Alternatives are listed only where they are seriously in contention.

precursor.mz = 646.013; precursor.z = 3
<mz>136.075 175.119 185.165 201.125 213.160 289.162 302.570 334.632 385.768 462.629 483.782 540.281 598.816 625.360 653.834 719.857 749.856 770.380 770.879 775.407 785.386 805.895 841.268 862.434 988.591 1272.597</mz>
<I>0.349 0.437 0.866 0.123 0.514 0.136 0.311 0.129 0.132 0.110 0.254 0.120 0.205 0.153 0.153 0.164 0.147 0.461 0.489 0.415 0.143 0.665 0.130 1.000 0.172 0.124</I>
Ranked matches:
  LVIATNENDILDRFFR (prob. 0.90)
Modifications: none
Molecular formula: C87H138N24O26
Calculated monoisotopic mass: 1935.0214 Da
Bonds covered: 7 of 15
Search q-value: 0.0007
Source protein: Threonine synthase (ASPBRDRAFT_43453, A0A1L9UKJ6)
Taxon: Aspergillus brasiliensis
Annotation: 175.119 (y1); 625.360 (y4); 483.782 (y7(2+)); 719.857 (y11(2+)); 770.380 (y12(2+)); 805.895 (y13(2+)); 862.434 (y14(2+)); 213.160 (b2); 653.834 (y10-18(2+)); 185.165 (a2); 770.879 (y12(2+)+i)

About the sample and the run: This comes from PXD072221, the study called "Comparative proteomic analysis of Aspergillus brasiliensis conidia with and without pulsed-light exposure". Origin (species): Aspergillus brasiliensis CBS 101740. Sample details: strain: CBS 101740; material: conidia; treatment: untreated control; dose: 0 J/cm2. The proteins underwent trypsin digestion. The instrument used was Q Exactive HF.